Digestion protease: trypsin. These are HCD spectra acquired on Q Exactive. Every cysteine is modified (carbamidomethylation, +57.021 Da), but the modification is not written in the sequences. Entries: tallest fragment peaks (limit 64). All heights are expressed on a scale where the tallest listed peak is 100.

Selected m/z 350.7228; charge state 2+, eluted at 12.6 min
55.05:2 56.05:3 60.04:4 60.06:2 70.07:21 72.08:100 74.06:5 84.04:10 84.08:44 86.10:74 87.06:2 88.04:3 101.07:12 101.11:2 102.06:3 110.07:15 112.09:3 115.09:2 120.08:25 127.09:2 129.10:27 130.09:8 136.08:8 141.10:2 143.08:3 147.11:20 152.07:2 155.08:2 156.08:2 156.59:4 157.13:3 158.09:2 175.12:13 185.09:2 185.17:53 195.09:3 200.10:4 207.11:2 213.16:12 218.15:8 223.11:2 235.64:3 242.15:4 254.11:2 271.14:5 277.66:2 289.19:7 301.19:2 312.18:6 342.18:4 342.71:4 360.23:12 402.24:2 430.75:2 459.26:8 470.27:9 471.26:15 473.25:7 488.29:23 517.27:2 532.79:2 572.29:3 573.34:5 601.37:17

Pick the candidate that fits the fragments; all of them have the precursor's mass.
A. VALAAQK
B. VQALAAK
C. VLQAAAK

Choice C (VLQAAAK). Compare the matched b and y ions: 3 for A, 5 for B and 8 for C.

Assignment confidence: 99%
Peaks accounted for: y1 (147.11) | y2 (218.15) | y3 (289.19) | y4 (360.23) | y5 (488.29) | y6 (601.37) | y6^2 (301.19) | b2 (213.16) | y1-18 (129.10) | y1-17 (130.09) | y5-17 (471.26) | a2 (185.17) | int AA-28 (115.09) | int AA (143.08) | int QA (200.10) | int LQ (242.15) | int QAA (271.14) | int QAAA (342.18) | imm. V (72.08) | imm. Q-17 (84.04) | imm. K-17 (84.08) | imm. L/I (86.10) | imm. Q (101.07) | imm. K (101.11)